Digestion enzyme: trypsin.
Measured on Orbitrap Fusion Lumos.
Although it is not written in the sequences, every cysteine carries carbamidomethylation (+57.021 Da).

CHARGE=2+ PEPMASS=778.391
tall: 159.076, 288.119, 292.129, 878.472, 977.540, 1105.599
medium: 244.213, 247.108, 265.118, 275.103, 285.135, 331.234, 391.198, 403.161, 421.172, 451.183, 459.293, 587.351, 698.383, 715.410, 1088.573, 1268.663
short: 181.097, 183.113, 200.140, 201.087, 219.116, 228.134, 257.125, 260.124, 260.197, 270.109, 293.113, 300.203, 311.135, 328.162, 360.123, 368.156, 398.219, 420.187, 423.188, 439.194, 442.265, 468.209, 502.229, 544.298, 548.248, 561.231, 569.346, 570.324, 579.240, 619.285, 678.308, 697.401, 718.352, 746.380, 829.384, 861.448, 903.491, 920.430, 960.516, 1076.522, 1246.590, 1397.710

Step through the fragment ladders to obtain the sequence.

Taking the precursor at m/z 778.391 with its charge of 2+, we get a neutral mass of 1554.767 Da.

Start at 19.018 (water plus a proton) and follow the y series from the C-terminus:
y2 260.197: +241.179 = a gap that could be K + L/I
y3 331.234: +71.037 = A
y4 459.293: +128.059 = Q
y5 587.351: +128.058 = Q
y6 715.410: +128.059 = Q
y7 878.472: +163.062 = Y
y8 977.540: +99.068 = V
y9 1105.599: +128.059 = Q
y10 1268.663: +163.064 = Y
y11 1397.710: +129.047 = E
Taking the last y ion from MH+ leaves 158.06 = a gap that could be A + S, or G + T

Reading from the N-terminal end, the b series starts at a proton (1.007):
b2 159.076: +158.069 = a gap that could be A + S, or G + T
b3 288.119: +129.043 = E
b4 451.183: +163.064 = Y
b5 579.240: +128.057 = Q
b6 678.308: +99.068 = V

These steps get as far as {158.069}EYQVYQQQA{241.179}, leaving the gaps open.

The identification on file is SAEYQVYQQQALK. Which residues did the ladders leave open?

158.069 Da is SA, whose residues add up to 158.069.
241.179 Da is LK, whose residues add up to 241.179.
Calculated mass 1554.768 Da; observed 1554.767 Da.

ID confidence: 99%
Annotation: 159.076 -> b2 | 200.140 -> internal QV-CO | 201.087 -> internal AE | 228.134 -> internal QV | 257.125 -> internal QQ | 260.124 -> a3 | 260.197 -> y2 | 265.118 -> internal EY-CO | 270.109 -> b3-H2O | 275.103 -> internal EY-H2O | 288.119 -> b3 | 292.129 -> internal YQ | 293.113 -> internal EY | 328.162 -> internal QQA | 331.234 -> y3 | 391.198 -> internal YQV | 403.161 -> internal EYQ-H2O | 420.187 -> internal YQQ | 421.172 -> internal EYQ | 423.188 -> a4 | 442.265 -> y4-NH3 | 451.183 -> b4 | 459.293 -> y4 | 548.248 -> internal YQQQ | 561.231 -> b5-H2O | 570.324 -> y5-NH3 | 579.240 -> b5 | 587.351 -> y5 | 678.308 -> b6 | 698.383 -> y6-NH3 | 715.410 -> y6 | 861.448 -> y7-NH3 | 878.472 -> y7 | 960.516 -> y8-NH3 | 977.540 -> y8 | 1088.573 -> y9-NH3 | 1105.599 -> y9 | 1268.663 -> y10 | 1397.710 -> y11